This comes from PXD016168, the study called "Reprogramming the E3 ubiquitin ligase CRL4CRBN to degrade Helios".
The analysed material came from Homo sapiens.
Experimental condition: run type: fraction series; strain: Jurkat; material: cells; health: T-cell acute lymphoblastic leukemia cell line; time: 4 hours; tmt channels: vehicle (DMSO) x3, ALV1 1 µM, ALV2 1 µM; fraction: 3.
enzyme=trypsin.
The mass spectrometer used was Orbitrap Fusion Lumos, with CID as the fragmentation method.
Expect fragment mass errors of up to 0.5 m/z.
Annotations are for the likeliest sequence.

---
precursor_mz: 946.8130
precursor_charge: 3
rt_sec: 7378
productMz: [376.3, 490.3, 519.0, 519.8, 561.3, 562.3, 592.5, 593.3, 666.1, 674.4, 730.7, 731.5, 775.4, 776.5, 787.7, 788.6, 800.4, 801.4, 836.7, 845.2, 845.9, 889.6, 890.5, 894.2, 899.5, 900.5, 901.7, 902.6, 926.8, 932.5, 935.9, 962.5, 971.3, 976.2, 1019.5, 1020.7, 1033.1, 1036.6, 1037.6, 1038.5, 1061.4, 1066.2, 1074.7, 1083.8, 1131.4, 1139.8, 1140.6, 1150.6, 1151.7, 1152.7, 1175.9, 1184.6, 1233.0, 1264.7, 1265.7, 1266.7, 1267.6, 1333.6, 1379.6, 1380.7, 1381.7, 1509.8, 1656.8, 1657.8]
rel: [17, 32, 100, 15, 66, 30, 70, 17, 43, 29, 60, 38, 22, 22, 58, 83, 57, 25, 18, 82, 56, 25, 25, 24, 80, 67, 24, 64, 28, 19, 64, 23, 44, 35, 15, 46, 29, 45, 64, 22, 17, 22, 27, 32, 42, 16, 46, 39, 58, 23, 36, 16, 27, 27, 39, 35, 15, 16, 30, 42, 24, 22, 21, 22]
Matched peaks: 376.3 is y1+ +K(tmt), 490.3 is y2+ +N, 561.3 is y3+ +A, 674.4 is y4+ +I, 775.4 is y5+ +T, 889.6 is y6+ +N, 1036.6 is y7+ +F, 1150.6 is y8+ +N, 1264.7 is y9+ +N, 1037.6 is b7+, 1184.6 is b8+ +F, 730.7 is b10++ +FE, 787.7 is b11++ +N, 845.2 is b12++ +N, 1139.8 is b17++, 1019.5 is y15++ or b7-H2O+, 562.3 is y3+ M+1, 1038.5 is b7+ M+1
Leading candidate: (tmt)-NVNN(deam)EVHFFENNNFNTIANK(tmt), doubtful, 35% or (tmt)-NVN(deam)NEVHFFENNNFNTIANK(tmt), doubtful, 35% or (tmt)-N(deam)VNNEVHFFENNNFNTIANK(tmt), doubtful, 25%
These differ only in where the modification sits.
Protein match: Eukaryotic translation initiation factor 2A (EIF2A, Q9BY44) | Residues: 145-164 | Organism: Homo sapiens | Observed mass: 2837.417 Da